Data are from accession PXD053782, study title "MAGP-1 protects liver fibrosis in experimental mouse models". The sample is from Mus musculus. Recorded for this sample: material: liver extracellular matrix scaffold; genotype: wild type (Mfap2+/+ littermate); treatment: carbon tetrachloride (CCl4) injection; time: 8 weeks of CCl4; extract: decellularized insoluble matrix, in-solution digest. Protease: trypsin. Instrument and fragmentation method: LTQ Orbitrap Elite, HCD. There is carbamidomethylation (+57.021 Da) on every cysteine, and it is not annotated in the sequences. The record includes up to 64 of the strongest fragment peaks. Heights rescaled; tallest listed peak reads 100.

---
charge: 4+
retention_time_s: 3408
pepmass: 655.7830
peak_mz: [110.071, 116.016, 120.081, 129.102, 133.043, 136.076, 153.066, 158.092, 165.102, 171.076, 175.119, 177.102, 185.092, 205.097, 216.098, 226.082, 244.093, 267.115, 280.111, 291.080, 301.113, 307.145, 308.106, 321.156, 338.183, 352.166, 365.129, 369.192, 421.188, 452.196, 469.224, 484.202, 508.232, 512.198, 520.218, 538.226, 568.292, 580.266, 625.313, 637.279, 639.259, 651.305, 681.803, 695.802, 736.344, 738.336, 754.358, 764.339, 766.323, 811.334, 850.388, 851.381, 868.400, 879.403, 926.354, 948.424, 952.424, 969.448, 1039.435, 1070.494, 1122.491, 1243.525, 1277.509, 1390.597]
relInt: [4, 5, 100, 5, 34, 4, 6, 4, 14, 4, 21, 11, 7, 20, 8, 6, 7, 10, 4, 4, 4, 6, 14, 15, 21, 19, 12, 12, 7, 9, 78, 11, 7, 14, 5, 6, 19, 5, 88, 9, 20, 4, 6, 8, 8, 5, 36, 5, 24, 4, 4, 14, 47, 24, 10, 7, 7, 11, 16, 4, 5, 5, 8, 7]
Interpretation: FGFCPMAAHEEICTTNEGVMYR
Conf.: 99%
Calculated mass: 2619.1015 Da
Precursor mass error: +0.5 ppm
Intensity explained: 78%
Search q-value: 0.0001
From protein: Fibronectin (Fn1, P11276)
Protein's organism: Mus musculus
Fragment matches: 175.119 -> y(1), 338.183 -> y(2), 469.224 -> y(3), 568.292 -> y(4), 625.313 -> y(5), 754.358 -> y(6), 868.400 -> y(7), 969.448 -> y(8), 1070.494 -> y(9), 205.097 -> b(2), 352.166 -> b(3), 512.198 -> b(4), 811.334 -> b(7), 1277.509 -> b(11), 639.259 -> b(11)^2, 1390.597 -> b(12), 695.802 -> b(12)^2, 158.092 -> y(1)-NH3, 321.156 -> y(2)-NH3, 452.196 -> y(3)-NH3, 736.344 -> y(6)-H2O, 850.388 -> y(7)-H2O, 851.381 -> y(7)-NH3, 952.424 -> y(8)-NH3, 177.102 -> a(2), 484.202 -> a(4), 216.098 -> internal-TN, 226.082 -> internal-NE-H2O, 244.093 -> internal-NE, 280.111 -> internal-FC-CO, 301.113 -> internal-NEG, 308.106 -> internal-FC, 365.129 -> internal-GFC, 508.232 -> internal-PMAAH, 637.279 -> internal-PMAAHE, 110.071 -> Imm-H, 120.081 -> Imm-F, 133.043 -> Imm-C(cam), 136.076 -> Imm-Y